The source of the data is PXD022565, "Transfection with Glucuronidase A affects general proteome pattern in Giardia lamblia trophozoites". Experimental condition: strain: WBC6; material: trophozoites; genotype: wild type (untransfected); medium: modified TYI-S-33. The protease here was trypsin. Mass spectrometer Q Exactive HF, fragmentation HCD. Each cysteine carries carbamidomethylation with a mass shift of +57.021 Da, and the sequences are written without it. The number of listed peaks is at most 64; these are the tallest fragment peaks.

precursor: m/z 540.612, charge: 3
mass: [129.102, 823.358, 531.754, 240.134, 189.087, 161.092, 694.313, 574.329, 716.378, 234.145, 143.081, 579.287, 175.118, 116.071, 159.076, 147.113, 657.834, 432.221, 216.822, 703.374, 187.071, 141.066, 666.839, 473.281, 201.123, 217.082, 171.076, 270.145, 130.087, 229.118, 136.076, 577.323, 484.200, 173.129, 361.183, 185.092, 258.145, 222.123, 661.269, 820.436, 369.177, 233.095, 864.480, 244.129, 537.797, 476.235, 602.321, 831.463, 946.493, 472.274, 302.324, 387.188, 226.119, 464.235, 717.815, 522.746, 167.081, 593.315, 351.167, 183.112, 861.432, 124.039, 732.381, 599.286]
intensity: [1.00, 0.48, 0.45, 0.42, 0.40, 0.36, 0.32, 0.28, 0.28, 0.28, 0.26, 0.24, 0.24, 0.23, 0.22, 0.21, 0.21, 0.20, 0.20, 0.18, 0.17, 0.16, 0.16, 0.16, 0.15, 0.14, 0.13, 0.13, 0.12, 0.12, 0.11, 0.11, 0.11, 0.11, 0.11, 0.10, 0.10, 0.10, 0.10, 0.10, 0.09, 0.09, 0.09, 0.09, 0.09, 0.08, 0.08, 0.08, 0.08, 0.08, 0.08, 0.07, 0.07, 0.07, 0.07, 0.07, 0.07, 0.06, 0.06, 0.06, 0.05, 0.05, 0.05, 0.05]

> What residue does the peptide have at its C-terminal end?
R (arginine).

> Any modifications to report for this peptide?
No modifications to list.

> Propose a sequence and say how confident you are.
{"STVEEKDKETANLR": "99%"}

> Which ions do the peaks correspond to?
* 175.118 = y(1)
* 473.281 = y(4)
* 574.329 = y(5)
* 703.374 = y(6)
* 831.463 = y(7)
* 946.493 = y(8)
* 537.797 = y(9)²⁺
* 602.321 = y(10)²⁺
* 666.839 = y(11)²⁺
* 716.378 = y(12)²⁺
* 189.087 = b(2)
* 593.315 = y(10)-H2O²⁺
* 657.834 = y(11)-H2O²⁺
* 171.076 = b(2)-H2O
* 270.145 = b(3)-H2O
* 161.092 = a(2)
* 369.177 = internal-EEK-H2O
* 387.188 = internal-EEK